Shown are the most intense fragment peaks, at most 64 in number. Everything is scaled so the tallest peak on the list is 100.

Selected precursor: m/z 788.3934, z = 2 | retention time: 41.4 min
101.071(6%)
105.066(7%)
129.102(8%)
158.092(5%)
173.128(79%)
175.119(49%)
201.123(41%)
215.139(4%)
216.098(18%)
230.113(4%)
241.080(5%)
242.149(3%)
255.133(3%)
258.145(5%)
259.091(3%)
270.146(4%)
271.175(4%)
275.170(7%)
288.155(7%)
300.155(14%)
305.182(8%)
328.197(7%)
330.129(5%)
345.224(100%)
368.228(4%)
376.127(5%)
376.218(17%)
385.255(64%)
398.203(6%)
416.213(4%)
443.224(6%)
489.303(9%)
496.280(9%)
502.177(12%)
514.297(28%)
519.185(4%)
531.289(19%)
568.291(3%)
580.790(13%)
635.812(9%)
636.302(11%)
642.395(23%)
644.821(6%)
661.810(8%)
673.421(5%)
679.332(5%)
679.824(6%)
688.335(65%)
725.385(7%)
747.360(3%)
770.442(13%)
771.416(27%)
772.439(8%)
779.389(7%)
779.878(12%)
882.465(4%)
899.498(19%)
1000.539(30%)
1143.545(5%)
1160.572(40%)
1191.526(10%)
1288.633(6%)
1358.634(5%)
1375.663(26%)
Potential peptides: {"SISQC[Carbamidomethyl]TQEKEPLR": 0.99}
PTMs: carbamidomethylation on C5
Precursor mass error: -0.0 ppm
Cleavages seen: 9 of 12
Observed mass: 1574.772 Da
Fragment assignments: {"175.12": "y1", "385.26": "y3", "514.30": "y4", "642.40": "y5", "899.50": "y7", "1000.54": "y8", "1160.57": "y9", "580.79": "y9^2", "1288.63": "y10", "644.82": "y10^2", "1375.66": "y11", "688.34": "y11^2", "201.12": "b2", "288.16": "b3", "416.21": "b4", "1191.53": "b10", "158.09": "y1-NH3", "271.18": "y2-NH3", "368.23": "y3-NH3", "882.47": "y7-NH3", "1143.55": "y9-NH3", "635.81": "y10-H2O^2", "636.30": "y10-NH3^2", "1358.63": "y11-NH3", "679.33": "y11-H2O^2", "679.82": "y11-NH3^2", "270.15": "b3-H2O", "398.20": "b4-H2O", "173.13": "a2", "779.39": "p-H2O^2", "779.88": "p-NH3^2", "216.10": "SQ internal", "230.11": "TQ internal", "258.15": "EK internal", "376.13": "SQC[Carbamidomethyl] internal", "519.19": "C[Carbamidomethyl]TQE internal", "101.07": "immonium Q"}

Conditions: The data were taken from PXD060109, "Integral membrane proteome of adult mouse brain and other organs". The biological material was derived from Mus musculus. Digestion enzyme: trypsin.